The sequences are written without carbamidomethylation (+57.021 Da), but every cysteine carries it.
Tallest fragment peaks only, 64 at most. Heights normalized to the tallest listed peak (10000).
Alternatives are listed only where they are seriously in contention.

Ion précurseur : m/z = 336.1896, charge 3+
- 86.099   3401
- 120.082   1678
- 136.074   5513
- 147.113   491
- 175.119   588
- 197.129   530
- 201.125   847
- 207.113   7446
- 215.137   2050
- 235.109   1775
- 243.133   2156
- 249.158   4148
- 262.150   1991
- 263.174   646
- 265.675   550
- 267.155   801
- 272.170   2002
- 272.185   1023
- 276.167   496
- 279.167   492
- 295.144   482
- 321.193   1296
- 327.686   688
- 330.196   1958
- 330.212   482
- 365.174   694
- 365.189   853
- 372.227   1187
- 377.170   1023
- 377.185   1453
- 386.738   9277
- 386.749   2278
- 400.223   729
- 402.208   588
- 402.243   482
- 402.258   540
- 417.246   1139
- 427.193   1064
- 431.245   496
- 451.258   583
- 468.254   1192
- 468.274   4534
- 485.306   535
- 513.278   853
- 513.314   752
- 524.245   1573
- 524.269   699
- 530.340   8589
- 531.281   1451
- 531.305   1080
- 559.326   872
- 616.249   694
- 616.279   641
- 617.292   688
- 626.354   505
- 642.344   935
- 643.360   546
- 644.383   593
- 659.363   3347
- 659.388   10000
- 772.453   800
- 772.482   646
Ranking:
#1 AYIEINRK	0.90
Mods: none; Molecular formula: C45H75N13O13; Error: -13.6 ppm; Explained intensity: 56%; Bond coverage: 5 of 7; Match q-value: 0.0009; Protein match: Zinc finger protein 638 (ZNF638, Q14966); Position in protein: 944-951; Taxon: Homo sapiens; Residues whose order the peaks leave open: I5-R7
Ions assigned:
ion	m/z
L/I immonium	86.099
Y immonium	136.074
y1+	147.113
a2+	207.113
b2+	235.109
IE internal	243.133
y4++	265.675
y5-H2O++	321.193
y5++	330.196
y6++	386.738
y3-NH3+	400.223
y7++	468.274
EINR internal	513.278
y4-NH3+	513.314
y4+	530.340
y5+	659.388
y6+	772.453

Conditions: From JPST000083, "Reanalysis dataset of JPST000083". Organism: Homo sapiens. The sample: strain: 414C2 induced pluripotent stem cell line; material: cells. The peptides result from digestion with trypsin. MS used: TripleTOF 5600.